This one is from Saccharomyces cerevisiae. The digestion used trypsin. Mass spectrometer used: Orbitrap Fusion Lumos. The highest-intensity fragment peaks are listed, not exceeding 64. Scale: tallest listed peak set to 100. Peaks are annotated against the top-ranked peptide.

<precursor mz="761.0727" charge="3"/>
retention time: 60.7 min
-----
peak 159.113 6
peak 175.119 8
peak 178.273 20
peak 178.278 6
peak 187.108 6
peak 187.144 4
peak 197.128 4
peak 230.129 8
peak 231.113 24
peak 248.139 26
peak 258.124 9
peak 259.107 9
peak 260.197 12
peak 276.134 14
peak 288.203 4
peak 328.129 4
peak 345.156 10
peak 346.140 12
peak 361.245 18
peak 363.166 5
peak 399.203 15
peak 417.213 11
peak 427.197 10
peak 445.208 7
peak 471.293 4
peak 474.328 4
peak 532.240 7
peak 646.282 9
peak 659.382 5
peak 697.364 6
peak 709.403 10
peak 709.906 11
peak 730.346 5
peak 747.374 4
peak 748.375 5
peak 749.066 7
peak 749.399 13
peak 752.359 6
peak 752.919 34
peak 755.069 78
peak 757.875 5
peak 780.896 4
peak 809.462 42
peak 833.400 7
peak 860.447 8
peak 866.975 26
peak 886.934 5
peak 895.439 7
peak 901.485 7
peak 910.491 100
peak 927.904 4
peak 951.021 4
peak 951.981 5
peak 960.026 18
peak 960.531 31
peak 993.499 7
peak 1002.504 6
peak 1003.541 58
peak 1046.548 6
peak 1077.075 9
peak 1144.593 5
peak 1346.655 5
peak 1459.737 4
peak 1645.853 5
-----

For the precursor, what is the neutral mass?
2280.196 Da = 3 × (m/z − 1.00728).

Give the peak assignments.
ion	m/z
y2	260.197
y3	361.245
y4	474.328
y9	960.531
y13^2+	709.403
y14^2+	752.919
y15^2+	809.462
y16^2+	866.975
y17^2+	910.491
y18^2+	960.026
y19^2+	1003.541
y20^2+	1077.075
b2	276.134
b3	363.166
y17-H2O^2+	901.485
y18-H2O^2+	951.021
b2-H2O	258.124
b2-NH3	259.107
b3-H2O	345.156
b3-NH3	346.140
b4-NH3	445.208
b5-NH3	532.240
b6-H2O	646.282
b17-H2O^2+	895.439
b18-H2O^2+	951.981
b19-H2O^2+	1002.504
a2	248.139
precursor-H2O^3+	755.069
internal-SV-CO	159.113
internal-SV	187.108
internal-VP	197.128
y13^2+ isotope	709.906

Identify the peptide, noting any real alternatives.
QFSVSDLSTTRVPNSSTITLK
Chance of being right: 99%

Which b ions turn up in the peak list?
b2 and b3.

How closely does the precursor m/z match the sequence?
The calculated m/z is 761.0727, so the error is +0.1 ppm.

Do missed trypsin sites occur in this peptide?
1 missed, following R11.

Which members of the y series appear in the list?
y2, y3, y4, y9, y13, y14, y15, y16, y17, y18, y19 and y20.